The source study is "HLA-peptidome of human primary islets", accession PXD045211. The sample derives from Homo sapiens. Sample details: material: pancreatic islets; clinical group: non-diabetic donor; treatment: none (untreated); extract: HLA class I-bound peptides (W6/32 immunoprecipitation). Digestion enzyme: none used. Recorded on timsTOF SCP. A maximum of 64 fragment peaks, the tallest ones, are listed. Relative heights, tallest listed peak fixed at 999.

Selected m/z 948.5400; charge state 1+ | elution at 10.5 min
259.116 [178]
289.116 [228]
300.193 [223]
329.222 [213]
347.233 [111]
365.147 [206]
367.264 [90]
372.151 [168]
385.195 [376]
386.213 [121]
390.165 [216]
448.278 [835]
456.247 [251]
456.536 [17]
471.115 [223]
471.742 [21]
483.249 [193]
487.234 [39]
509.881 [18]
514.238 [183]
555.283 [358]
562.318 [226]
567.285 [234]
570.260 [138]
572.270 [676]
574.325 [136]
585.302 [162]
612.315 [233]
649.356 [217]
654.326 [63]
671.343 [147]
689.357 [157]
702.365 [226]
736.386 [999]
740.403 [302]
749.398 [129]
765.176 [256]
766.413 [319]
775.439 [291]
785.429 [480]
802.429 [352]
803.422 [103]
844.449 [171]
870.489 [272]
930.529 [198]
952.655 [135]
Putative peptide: VISSNTSLK, 99%
PTMs: none | Explained intensity: 42% | Protein match: Structural maintenance of chromosomes protein 5 (SMC5, Q8IY18) | Position in protein: 630-638 | Precursor neutral mass: 947.533 Da
Peak identities: 736.386: y7, 448.278: y4, 802.429: b8, 289.116: internal-SSN, 562.318: y5, 300.193: b3, 649.356: y6, 390.165: internal-SSNT, 329.222: y3-H2O, 930.529: precursor-H2O, 483.249: b5-H2O, 585.302: b6-NH3, 689.357: b7, 671.343: b7-H2O, 347.233: y3, 803.422: b8 iso1